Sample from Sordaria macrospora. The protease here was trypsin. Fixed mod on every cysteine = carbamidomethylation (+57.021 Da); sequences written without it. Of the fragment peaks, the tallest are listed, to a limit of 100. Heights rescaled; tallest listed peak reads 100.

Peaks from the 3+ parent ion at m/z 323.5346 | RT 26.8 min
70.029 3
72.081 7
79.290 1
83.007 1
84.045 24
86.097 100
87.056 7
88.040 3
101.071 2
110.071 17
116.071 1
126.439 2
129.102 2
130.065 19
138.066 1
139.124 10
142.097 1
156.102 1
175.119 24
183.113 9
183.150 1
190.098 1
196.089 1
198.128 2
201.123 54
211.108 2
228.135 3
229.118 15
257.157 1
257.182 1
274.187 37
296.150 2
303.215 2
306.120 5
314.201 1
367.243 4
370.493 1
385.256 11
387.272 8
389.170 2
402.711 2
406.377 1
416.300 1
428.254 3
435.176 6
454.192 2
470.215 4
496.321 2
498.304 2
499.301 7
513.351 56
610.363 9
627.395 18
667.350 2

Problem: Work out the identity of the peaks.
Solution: y_2 at 303.22, y_3 at 416.30, y_4 at 513.35, y_4++ at 257.18, y_5 at 627.40, y_5++ at 314.20, y_7++ at 428.25, b_2 at 229.12, y_1-H2O at 129.10, y_4-NH3 at 496.32, y_5-NH3 at 610.36, b_2-H2O at 211.11, a_2 at 201.12, int LN at 228.14, int PIR at 367.24, L/I immonium at 86.10, N immonium at 87.06, D immonium at 88.04

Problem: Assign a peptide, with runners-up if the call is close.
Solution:
1. LDLNPIRK (firm)